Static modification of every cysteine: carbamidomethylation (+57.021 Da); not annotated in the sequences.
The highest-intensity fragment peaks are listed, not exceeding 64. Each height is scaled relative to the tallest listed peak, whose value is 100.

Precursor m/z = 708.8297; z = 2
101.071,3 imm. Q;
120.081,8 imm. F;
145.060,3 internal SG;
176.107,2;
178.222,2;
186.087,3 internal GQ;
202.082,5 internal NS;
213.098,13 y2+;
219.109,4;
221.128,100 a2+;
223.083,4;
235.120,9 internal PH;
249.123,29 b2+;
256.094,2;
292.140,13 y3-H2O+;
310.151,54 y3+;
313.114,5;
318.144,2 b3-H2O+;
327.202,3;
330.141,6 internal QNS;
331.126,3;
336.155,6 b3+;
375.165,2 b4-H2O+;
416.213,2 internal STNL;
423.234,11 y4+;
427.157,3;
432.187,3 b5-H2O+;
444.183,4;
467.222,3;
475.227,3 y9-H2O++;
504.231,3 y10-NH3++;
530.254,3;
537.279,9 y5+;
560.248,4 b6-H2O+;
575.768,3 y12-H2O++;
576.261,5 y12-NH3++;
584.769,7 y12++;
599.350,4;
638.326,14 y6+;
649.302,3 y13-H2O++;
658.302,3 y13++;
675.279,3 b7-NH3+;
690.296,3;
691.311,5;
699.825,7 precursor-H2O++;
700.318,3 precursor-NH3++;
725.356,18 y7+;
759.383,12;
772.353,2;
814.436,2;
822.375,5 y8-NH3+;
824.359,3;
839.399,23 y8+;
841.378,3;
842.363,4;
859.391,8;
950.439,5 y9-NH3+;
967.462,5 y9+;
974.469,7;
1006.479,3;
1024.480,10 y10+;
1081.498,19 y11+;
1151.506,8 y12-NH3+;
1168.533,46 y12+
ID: TFSGGQNSTNLPHG 0.99
Mods: none
Precursor mass error: +1.3 ppm
Explained intensity: 84%
Bonds covered: 12 of 13
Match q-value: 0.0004
Cleavage: one end was not made by the enzyme
Residues whose order the peaks leave open: H13-G14

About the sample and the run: Recorded for this sample: run type: standard; material: synthetic tryptic peptide pool. Acquisition details: instrument Orbitrap Fusion ETD, fragmentation HCD. These are synthetic peptides, not a digest.